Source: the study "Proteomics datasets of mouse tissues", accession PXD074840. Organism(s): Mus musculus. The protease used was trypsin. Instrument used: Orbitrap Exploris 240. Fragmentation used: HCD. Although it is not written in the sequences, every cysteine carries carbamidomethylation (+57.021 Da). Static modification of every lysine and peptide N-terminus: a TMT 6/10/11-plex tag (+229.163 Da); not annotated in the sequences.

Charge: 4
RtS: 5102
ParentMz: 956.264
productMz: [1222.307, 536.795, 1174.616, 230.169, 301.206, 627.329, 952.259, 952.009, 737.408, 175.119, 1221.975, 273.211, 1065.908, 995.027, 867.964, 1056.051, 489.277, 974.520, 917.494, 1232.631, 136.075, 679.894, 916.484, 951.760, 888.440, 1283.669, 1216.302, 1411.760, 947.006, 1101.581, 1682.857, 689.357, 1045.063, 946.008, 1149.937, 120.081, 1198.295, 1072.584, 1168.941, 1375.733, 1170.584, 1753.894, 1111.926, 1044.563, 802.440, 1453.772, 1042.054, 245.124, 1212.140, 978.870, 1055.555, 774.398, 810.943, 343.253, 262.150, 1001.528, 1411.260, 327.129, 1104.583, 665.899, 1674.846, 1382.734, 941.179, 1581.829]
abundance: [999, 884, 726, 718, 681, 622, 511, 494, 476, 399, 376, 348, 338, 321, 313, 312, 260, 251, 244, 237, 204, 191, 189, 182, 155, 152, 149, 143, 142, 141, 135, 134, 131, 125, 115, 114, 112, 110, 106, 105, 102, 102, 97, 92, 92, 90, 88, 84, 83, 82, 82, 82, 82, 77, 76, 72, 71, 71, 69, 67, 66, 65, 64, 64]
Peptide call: APNDFNLKDFNVGGYIQAVLDRNLAENISR
ID confidence: confident, 99%
Mods: only the fixed ones
Elemental formula: C164[13C]8H271N45[15N]2O51
Cleavages seen: 22 of 29
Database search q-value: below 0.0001
Order not fixed by the main ion series: P2-D4, I16-A18, V19-D21, A25-E26
What each peak is:
mz,ion
120.081,immonium F
136.075,immonium Y
175.119,y1
230.169,cleaved tag
245.124,y2-NH3
262.150,y2
273.211,a1
301.206,b1
327.129,int. PND
489.277,y4
536.795,y9(2+)
627.329,b4
679.894,b8(2+)
689.357,y6
737.408,b9(2+)
774.398,b5
802.440,y7
810.943,b10(2+)
867.964,b11(2+)
888.440,b6
916.484,y8
917.494,b12(2+)
941.179,y23(3+)
946.008,b13(2+)
951.760,precursor-H2O(4+)
952.009,precursor-NH3(4+)
952.259,precursor-NH3(4+) M+1
974.520,b14(2+)
978.870,y24(3+)
995.027,y18(2+)
1001.528,b7
1044.563,y19(2+)
1045.063,y19(2+) M+1
1055.555,y9-NH3
1056.051,b15(2+)
1065.908,y26(3+)
1072.584,y9
1101.581,y20(2+)
1111.926,b26(3+)
1149.937,b27(3+)
1170.584,y10-NH3
1174.616,y29(3+)
1212.140,b18(2+)
1232.631,y22(2+)
1283.669,y11-NH3
1375.733,b21(2+)
1382.734,y12-NH3
1411.260,y23(2+)
1411.760,y23(2+) M+1
1453.772,b22(2+)
1581.829,y14-NH3